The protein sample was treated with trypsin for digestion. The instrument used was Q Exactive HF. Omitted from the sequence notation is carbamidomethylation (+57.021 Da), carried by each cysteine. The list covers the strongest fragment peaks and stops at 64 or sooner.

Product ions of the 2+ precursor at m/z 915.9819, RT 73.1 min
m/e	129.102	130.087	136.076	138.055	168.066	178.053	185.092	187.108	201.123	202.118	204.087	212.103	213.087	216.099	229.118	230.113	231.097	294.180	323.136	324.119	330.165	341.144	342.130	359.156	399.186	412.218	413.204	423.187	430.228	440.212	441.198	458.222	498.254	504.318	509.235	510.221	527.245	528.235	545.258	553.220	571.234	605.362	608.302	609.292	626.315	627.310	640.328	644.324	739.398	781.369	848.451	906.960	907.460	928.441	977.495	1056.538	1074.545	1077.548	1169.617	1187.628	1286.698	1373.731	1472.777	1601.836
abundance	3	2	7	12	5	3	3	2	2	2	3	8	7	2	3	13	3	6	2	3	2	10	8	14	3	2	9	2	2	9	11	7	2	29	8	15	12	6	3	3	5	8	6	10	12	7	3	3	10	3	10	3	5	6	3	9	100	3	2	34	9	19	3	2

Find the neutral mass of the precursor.
The m/z less the proton mass (1.00728), all multiplied by 2, is 1829.949 Da.

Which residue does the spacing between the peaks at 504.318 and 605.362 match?
gap=101.044; residue=threonine (T); residue mass=101.048

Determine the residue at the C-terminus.
Residue: lysine (K).

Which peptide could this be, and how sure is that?
QTQ[Deamidated]VSVLPEGGETPLFK - 98%

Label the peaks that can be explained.
| m/z | ion |
|---|---|
| 1074.545 | y10 |
| 1187.628 | y11 |
| 504.318 | y4 |
| 1373.731 | y13 |
| 359.156 | b3 |
| 230.113 | b2 |
| 527.245 | b5-H2O |
| 626.315 | b6-H2O |
| 441.198 | b4-NH3 |
| 341.144 | b3-H2O |
| 848.451 | y8 |
| 739.398 | b7-H2O |
| 1056.538 | y10-H2O |
| 440.212 | b4-H2O |
| 1286.698 | y12 |
| 212.103 | b2-H2O |
| 605.362 | y5 |
| 342.130 | b3-NH3 |
| 458.222 | b4 |
| 213.087 | b2-NH3 |
| 294.180 | y2 |
| 571.234 | internal-PEGGET |
| 907.460 | precursor-NH3 2+ |
| 229.118 | internal-Q[Deamidated]V |
| 644.324 | b6 |
| 545.258 | b5 |
| 977.495 | y9 |
| 129.102 | y1-H2O |
| 231.097 | internal-TQ[Deamidated] |
| 1601.836 | y15 |
| 187.108 | internal-VS |
| 330.165 | internal-TQ[Deamidated]V |
| 430.228 | a4 |
| 201.123 | internal-Q[Deamidated]V-CO |
| 1169.617 | y11-H2O |
| 202.118 | a2 |
| 130.087 | y1-NH3 |